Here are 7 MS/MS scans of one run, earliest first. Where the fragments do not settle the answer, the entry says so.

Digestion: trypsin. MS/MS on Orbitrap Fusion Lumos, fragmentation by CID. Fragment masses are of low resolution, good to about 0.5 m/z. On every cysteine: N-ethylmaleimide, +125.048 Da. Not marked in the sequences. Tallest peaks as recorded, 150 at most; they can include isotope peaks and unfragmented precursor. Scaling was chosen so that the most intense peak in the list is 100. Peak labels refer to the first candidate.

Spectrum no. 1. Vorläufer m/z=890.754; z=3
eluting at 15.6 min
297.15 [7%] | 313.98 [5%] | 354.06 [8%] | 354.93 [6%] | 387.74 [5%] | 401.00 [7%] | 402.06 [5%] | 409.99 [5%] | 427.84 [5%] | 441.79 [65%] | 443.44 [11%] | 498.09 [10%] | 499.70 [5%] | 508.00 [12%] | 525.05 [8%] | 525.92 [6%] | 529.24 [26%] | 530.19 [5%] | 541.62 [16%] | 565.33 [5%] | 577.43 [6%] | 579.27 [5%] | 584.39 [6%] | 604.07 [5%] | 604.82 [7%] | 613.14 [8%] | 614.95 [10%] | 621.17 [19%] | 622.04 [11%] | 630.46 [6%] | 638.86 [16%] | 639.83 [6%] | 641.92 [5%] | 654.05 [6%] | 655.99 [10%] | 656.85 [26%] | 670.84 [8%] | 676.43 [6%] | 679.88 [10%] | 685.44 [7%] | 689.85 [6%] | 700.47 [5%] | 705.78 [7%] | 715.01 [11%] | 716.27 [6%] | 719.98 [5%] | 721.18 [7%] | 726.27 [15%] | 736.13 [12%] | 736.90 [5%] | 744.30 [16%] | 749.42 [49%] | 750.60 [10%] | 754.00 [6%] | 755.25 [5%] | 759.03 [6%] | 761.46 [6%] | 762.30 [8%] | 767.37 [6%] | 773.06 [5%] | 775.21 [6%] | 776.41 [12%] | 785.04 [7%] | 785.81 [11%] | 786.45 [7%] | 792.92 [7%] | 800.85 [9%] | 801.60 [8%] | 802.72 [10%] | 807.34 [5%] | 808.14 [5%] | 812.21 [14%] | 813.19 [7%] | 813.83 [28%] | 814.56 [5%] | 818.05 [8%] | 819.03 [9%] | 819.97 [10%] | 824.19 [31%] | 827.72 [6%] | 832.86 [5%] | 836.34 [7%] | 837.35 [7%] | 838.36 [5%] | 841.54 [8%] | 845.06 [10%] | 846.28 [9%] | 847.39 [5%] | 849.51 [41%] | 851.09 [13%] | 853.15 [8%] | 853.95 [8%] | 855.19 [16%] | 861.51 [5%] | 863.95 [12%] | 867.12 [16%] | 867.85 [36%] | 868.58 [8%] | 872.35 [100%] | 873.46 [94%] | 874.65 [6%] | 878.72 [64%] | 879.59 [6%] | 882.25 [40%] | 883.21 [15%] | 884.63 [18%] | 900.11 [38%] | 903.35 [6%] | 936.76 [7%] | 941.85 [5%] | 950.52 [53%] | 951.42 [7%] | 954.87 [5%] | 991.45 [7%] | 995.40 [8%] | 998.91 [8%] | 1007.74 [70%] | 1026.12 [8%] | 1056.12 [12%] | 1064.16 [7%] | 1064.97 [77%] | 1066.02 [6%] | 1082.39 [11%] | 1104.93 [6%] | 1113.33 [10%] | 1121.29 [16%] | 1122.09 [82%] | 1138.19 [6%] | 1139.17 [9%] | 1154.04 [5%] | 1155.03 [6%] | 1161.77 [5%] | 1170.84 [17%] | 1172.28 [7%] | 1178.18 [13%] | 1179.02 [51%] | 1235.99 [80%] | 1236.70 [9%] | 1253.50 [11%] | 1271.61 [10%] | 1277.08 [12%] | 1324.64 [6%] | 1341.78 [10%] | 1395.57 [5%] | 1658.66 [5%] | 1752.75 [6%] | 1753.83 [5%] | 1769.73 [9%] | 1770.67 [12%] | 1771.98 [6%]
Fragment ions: {"529.24": "y4", "882.25": "y7", "441.79": "y7^2+", "995.40": "y8", "498.09": "y8^2+", "1082.39": "y9", "749.42": "y14^2+", "813.83": "y15^2+", "849.51": "y16^2+", "900.11": "y17^2+", "950.52": "y18^2+", "1064.97": "y20^2+", "1122.09": "y21^2+", "1179.02": "y22^2+", "1235.99": "y23^2+", "1271.61": "y24^2+", "313.98": "b3", "872.35": "b8", "767.37": "y6-18", "525.05": "b5-17", "855.19": "b8-17", "785.81": "b16-18^2+", "1770.67": "b18-18", "1253.50": "b24-18^2+", "1007.74": "y19^2+ or b20^2+", "884.63": "p-18^3+", "530.19": "y4 iso1", "883.21": "y7 iso1"}
Ranking:
  QANNNN[Deamidated]NTTAEGEASASIPQQPERK	0.50
  QANNNNN[Deamidated]TTAEGEASASIPQQPERK	0.20
  QANNNNNTTAEGEASASIPQQPERK as its M+1 isotope	0.10
  other	0.20
Deamidation and a 13C precursor both add about 1 Da.

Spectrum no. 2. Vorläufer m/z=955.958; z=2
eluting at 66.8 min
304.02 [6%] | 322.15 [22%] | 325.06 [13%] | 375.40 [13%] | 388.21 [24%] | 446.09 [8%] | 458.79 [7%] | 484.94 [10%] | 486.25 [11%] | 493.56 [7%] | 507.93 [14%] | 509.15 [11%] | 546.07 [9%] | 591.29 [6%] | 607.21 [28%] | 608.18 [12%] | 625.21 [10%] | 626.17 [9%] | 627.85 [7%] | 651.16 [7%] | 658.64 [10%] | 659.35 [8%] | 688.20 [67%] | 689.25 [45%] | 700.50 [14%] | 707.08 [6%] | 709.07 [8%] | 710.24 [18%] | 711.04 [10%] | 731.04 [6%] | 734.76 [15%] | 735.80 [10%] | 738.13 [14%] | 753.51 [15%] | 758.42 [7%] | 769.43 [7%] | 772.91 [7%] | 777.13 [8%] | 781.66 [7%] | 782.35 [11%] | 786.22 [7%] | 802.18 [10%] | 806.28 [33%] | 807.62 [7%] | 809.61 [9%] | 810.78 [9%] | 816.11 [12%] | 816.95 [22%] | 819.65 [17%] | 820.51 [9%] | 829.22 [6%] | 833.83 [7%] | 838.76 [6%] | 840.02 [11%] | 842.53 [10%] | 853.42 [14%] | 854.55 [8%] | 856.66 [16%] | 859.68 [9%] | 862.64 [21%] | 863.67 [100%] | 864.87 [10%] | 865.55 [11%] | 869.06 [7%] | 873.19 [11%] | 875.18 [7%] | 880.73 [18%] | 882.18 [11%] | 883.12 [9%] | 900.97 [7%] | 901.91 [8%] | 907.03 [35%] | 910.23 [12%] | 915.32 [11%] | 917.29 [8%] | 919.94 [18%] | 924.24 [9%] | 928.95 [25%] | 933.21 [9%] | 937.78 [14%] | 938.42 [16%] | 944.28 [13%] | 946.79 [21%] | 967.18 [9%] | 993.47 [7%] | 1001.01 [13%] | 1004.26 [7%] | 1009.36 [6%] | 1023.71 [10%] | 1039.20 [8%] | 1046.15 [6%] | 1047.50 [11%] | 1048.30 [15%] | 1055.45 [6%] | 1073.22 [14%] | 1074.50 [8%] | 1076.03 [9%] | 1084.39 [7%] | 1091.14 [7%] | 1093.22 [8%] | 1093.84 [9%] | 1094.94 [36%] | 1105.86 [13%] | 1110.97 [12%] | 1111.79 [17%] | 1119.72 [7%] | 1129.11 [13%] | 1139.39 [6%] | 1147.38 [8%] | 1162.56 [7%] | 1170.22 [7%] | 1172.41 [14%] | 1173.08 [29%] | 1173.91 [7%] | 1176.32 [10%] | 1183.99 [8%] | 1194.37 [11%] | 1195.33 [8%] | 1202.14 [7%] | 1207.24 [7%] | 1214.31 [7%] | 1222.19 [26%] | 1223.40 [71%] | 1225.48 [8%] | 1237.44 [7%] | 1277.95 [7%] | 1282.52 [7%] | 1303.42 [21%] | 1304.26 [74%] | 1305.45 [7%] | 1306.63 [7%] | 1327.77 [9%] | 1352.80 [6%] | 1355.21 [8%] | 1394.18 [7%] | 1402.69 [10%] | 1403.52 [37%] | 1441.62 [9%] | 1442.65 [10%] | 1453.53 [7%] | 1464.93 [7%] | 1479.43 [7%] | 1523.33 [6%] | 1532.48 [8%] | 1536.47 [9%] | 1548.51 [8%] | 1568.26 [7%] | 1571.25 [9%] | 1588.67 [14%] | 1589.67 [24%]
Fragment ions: {"591.29": "y5", "688.20": "y6", "816.11": "y7", "944.28": "y9", "1172.41": "y10", "1303.42": "y11", "1588.67": "y13", "863.67": "y14^2+", "919.94": "y15^2+", "322.15": "b3", "607.21": "b5", "738.13": "b6", "304.02": "b3-18", "1403.52": "b12-17", "710.24": "a6", "1402.69": "y12 or b12-18", "608.18": "b5 iso1"}
Ranking:
  ALHWVMCGAQPTDTVR as its M+1 isotope	0.99
Modified residues: only the fixed ones
Chemical formula: C83H128N24O24S2
Matched intensity: 21%

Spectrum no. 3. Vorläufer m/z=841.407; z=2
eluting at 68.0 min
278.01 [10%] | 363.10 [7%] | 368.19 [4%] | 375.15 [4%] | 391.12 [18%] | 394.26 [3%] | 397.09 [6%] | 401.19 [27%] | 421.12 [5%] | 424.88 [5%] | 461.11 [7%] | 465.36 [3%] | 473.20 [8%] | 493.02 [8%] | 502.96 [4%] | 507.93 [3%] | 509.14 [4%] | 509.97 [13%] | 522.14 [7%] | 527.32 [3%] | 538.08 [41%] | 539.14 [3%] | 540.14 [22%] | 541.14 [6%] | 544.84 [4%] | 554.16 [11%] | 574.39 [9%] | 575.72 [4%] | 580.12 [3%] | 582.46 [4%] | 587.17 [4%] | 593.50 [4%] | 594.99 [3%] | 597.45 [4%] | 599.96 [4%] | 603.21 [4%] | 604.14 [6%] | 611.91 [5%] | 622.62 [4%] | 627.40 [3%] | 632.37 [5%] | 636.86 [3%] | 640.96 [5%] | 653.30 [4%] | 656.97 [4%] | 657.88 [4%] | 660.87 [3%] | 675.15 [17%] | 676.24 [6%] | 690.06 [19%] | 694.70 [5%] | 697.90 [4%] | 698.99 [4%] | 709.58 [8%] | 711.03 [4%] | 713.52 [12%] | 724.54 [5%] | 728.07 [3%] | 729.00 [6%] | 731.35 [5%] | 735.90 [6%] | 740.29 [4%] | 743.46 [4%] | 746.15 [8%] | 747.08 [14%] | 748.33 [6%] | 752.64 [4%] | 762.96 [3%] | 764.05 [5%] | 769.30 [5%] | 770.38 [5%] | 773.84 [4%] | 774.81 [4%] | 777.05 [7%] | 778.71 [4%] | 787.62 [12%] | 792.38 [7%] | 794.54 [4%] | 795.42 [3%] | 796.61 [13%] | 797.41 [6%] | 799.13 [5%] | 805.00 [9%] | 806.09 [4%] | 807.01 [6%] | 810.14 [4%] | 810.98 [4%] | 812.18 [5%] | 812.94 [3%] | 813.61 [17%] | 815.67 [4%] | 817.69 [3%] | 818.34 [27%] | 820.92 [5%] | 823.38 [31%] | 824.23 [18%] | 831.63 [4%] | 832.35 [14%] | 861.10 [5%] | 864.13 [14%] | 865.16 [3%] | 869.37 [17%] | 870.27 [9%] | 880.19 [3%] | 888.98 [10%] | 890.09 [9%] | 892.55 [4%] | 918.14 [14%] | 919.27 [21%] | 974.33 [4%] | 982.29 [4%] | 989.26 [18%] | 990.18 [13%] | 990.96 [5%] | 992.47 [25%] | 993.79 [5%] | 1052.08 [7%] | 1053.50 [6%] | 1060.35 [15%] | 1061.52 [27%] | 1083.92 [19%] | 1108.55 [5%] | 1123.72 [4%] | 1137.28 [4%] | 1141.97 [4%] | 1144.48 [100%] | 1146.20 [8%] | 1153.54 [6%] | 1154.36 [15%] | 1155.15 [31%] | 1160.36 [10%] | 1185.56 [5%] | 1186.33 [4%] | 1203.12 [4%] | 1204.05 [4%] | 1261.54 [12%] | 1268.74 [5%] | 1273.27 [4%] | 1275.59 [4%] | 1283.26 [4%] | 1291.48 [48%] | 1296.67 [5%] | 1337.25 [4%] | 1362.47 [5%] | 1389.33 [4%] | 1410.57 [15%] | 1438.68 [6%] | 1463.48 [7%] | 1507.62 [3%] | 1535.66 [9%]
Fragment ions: {"421.12": "y4", "522.14": "y5", "690.06": "y7", "818.34": "y8", "1144.48": "y11", "1291.48": "y12", "278.01": "b3", "391.12": "b4", "538.08": "b5", "864.13": "b8", "992.47": "b9", "1160.36": "b11", "1261.54": "b12", "1362.47": "b13", "1463.48": "b14", "974.33": "b9-18", "363.10": "a4", "832.35": "p-18^2+", "539.14": "b5 iso1", "865.16": "b8 iso1"}
Ranking:
  GGYIFPTQQPATTTEA	0.99
Modified residues: none
Chemical formula: C75H112N18O26
Matched intensity: 29%

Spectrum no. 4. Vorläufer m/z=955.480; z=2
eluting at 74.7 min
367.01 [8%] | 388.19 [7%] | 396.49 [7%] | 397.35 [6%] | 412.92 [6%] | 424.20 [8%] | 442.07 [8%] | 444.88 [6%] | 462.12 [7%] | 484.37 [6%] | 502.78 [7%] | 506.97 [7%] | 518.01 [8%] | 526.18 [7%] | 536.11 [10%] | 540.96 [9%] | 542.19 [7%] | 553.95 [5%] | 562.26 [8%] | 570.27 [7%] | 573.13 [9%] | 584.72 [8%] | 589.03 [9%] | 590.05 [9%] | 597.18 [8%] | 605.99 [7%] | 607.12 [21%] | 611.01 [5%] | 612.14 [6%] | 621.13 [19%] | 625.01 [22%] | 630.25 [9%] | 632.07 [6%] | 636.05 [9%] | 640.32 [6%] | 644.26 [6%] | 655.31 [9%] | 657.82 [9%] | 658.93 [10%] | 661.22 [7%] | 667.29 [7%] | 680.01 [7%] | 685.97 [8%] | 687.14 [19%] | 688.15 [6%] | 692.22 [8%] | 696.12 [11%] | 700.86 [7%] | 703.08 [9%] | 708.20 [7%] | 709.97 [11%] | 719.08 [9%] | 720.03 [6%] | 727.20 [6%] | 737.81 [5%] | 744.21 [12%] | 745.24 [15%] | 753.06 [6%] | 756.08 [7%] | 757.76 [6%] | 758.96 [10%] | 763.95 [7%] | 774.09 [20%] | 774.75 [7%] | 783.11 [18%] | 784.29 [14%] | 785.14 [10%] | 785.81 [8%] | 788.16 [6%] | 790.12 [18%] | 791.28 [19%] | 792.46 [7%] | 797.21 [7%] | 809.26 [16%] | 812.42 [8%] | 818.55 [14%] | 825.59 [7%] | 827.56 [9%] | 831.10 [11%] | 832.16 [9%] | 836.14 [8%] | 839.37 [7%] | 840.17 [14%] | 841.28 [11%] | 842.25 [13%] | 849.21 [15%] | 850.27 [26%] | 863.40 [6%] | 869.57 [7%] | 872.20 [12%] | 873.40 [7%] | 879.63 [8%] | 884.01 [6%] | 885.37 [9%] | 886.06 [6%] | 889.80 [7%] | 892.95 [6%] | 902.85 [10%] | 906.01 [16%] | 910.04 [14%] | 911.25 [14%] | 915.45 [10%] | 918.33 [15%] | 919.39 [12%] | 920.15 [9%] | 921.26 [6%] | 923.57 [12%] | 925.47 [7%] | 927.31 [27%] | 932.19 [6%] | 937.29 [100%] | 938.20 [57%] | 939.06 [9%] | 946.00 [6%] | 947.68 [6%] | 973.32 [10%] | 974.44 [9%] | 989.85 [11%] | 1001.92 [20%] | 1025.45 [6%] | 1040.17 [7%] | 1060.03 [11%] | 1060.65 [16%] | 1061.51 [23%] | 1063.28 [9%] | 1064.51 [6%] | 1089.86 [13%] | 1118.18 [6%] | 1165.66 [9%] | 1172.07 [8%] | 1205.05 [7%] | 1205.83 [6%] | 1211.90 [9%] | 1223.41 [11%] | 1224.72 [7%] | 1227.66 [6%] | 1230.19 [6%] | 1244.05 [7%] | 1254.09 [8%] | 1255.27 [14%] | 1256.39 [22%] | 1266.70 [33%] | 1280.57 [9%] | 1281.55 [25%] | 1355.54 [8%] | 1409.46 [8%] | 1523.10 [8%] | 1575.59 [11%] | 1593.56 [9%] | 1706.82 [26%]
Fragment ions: {"388.19": "y4", "630.25": "y6", "687.14": "y7", "744.21": "y8", "872.20": "y9", "973.32": "y10", "1223.41": "y12", "1280.57": "y13", "1409.46": "y14", "849.21": "b8", "727.20": "y8-17", "611.01": "b6-18", "831.10": "b8-18", "918.33": "b9-18", "1575.59": "b16-17", "688.15": "y7 iso1", "873.40": "y9 iso1"}
Ranking:
  GDILTEGYSTQGGELALGK as its M+1 isotope	0.90
Modified residues: none
Chemical formula: C82H133N21O31
Matched intensity: 11%

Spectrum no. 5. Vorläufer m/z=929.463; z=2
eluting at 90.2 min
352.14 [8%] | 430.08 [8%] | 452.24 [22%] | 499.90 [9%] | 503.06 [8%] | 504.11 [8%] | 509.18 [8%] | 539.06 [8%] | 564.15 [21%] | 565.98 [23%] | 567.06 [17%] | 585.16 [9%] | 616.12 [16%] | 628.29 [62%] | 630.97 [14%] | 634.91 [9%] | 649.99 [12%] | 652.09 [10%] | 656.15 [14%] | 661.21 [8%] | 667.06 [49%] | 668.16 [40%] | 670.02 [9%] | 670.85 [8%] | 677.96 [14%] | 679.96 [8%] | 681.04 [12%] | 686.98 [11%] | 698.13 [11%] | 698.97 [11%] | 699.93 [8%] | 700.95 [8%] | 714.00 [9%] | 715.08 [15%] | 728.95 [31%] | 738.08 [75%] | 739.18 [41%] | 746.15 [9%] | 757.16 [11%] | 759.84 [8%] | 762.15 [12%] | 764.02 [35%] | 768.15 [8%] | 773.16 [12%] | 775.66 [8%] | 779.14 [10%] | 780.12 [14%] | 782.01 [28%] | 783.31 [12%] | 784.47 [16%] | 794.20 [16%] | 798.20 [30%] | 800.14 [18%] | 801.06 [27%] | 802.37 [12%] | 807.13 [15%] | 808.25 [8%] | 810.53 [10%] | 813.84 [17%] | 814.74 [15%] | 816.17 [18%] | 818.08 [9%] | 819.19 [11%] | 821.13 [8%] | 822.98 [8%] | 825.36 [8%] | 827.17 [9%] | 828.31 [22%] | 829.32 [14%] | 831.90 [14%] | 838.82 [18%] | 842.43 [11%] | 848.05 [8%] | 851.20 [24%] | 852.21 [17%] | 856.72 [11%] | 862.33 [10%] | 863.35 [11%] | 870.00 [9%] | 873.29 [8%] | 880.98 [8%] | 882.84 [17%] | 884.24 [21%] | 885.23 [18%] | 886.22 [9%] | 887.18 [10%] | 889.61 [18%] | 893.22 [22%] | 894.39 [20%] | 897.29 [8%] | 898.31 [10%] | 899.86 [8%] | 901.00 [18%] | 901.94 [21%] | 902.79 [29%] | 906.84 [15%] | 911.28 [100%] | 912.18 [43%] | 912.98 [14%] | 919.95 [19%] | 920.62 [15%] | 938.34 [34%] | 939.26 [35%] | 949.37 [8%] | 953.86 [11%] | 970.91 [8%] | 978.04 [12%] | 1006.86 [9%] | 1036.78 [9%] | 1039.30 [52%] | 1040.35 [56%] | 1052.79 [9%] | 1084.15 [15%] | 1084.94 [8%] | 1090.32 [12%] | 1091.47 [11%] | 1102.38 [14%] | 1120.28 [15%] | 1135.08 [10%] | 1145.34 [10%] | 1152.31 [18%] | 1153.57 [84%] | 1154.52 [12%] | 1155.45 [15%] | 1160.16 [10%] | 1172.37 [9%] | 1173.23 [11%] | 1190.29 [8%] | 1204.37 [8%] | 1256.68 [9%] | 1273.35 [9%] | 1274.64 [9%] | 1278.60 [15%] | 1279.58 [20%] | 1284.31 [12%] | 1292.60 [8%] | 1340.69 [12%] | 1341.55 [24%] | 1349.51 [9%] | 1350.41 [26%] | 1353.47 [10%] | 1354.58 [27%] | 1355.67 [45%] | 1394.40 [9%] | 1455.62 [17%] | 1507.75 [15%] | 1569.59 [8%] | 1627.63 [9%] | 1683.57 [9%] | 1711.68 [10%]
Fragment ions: {"565.98": "y4", "667.06": "y5", "738.08": "y6", "851.20": "y7", "938.34": "y8", "1039.30": "y9", "1152.31": "y10", "1455.62": "y13", "828.31": "y15^2+", "819.19": "b8", "1120.28": "b11", "1292.60": "b13", "1569.59": "b15", "1683.57": "b16", "499.90": "b5-18", "1102.38": "b11-18", "739.18": "y6 iso1"}
Ranking:
  TTSLN[Deamidated]GMLTSLATNYNR	0.35
  TTSLNGMLTSLATNYNR as its M+1 isotope	0.30
  TTSLNGMLTSLATN[Deamidated]YNR	0.15
  other	0.20
Deamidation and a 13C precursor both add about 1 Da.

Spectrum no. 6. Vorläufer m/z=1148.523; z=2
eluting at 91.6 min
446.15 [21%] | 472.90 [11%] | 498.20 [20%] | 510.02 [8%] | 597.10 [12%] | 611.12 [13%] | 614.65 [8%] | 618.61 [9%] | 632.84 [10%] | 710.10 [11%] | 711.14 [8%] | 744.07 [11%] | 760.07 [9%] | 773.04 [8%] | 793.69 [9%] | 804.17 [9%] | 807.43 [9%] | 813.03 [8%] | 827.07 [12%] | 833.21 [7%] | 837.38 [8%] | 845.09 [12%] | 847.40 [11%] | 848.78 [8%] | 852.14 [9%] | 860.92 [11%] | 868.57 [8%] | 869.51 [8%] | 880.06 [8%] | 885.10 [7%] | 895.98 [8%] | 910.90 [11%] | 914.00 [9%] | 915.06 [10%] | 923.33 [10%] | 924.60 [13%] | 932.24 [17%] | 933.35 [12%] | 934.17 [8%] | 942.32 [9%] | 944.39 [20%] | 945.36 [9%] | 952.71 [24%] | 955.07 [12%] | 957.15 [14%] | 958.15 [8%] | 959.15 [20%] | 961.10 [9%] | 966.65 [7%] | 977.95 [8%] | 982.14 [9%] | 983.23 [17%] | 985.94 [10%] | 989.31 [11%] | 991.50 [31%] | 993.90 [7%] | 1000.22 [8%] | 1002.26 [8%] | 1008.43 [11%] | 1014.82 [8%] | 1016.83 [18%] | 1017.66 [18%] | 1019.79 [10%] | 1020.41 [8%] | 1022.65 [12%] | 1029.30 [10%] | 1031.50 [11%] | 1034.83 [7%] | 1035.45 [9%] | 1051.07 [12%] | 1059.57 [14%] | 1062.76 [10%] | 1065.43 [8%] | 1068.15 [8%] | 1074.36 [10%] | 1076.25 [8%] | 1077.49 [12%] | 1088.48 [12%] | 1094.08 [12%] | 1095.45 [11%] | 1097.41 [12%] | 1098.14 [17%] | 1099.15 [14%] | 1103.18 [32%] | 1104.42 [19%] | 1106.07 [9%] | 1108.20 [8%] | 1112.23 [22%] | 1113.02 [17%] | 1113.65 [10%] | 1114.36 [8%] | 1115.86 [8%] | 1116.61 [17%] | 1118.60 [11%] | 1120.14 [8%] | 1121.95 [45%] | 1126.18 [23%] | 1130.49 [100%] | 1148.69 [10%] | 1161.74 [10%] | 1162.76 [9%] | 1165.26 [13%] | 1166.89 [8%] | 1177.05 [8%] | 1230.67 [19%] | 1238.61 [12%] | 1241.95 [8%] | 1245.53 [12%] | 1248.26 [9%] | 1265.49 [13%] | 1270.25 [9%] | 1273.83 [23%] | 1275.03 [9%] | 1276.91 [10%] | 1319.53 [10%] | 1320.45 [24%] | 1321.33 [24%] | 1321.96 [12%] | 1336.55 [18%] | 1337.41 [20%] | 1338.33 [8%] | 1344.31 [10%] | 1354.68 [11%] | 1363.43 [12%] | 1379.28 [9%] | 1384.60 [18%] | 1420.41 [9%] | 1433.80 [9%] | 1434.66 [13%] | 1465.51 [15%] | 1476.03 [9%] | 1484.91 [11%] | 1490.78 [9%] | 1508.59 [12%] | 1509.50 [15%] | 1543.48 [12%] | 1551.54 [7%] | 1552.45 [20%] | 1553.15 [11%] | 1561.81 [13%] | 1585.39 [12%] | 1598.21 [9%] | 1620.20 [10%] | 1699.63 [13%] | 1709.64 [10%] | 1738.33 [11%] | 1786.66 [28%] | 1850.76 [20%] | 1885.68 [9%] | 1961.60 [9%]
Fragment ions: {"498.20": "y4", "611.12": "y5", "1336.55": "y12", "1551.54": "y14", "510.02": "b5", "597.10": "b6", "991.50": "y18-18^2+", "942.32": "b9-17"}
Ranking:
  THGDVSFSQGGSFYDVIYGMK as its M+1 isotope	0.70
  THGDVSFSQ[Deamidated]GGSFYDVIYGMK	0.05
  other	0.25
Deamidation and a 13C precursor both add about 1 Da.

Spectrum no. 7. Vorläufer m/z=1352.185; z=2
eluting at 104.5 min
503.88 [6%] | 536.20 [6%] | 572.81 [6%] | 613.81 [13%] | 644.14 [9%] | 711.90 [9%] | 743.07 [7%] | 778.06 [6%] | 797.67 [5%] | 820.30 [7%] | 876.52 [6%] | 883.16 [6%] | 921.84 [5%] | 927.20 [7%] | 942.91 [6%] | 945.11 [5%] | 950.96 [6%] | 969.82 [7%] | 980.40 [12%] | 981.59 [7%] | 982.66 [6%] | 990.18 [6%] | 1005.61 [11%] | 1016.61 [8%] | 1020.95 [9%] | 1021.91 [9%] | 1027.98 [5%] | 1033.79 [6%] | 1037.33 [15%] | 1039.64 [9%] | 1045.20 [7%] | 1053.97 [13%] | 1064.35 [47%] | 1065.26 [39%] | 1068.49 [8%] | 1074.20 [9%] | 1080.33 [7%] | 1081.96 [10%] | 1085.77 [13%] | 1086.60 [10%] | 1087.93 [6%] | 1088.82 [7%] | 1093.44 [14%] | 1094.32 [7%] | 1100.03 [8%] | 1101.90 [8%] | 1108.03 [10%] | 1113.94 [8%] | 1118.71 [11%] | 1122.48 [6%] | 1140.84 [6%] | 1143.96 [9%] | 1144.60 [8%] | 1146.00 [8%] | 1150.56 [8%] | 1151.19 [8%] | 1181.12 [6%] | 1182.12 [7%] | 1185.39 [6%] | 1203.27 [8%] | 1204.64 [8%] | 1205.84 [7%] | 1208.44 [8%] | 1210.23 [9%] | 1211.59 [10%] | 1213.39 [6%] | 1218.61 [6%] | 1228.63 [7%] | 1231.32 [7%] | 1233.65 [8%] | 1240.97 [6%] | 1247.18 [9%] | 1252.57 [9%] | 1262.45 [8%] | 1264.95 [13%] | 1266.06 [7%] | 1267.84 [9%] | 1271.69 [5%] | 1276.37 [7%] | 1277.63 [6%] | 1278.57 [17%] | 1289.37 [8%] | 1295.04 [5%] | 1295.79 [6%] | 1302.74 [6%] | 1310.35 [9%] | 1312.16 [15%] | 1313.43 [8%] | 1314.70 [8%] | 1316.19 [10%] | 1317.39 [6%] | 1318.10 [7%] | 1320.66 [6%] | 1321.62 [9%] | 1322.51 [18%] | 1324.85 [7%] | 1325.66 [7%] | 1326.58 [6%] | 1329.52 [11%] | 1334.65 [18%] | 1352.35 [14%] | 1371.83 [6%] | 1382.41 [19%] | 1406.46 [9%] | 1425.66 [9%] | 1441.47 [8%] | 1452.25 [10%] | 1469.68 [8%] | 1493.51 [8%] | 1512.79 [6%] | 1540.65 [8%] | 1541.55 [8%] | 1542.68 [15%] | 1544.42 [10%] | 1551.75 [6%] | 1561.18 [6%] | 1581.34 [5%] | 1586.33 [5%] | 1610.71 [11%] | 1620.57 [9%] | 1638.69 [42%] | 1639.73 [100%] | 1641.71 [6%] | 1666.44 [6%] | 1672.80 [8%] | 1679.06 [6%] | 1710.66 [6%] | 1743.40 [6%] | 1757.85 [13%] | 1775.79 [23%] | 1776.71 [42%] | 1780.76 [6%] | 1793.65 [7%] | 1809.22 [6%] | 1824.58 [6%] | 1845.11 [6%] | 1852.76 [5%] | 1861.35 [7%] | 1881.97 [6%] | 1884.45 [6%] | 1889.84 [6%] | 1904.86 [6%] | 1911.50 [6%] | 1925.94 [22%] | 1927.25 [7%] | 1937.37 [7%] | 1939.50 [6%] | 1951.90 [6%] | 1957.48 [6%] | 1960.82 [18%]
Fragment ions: {"1321.62": "y12", "1638.69": "y15", "1775.79": "y16", "980.40": "y18^2+", "1210.23": "y23^2+", "1064.35": "b11", "1218.61": "b13", "1551.75": "b16", "1278.57": "b25^2+", "1757.85": "y16-18", "1065.26": "b11 iso1"}
Ranking:
  VALESGADAIHPGYGLLSENLEFATK as its M+1 isotope	0.75
  VALESGADAIHPGYGLLSEN[Deamidated]LEFATK	0.05
  other	0.20
Deamidation and a 13C precursor both add about 1 Da.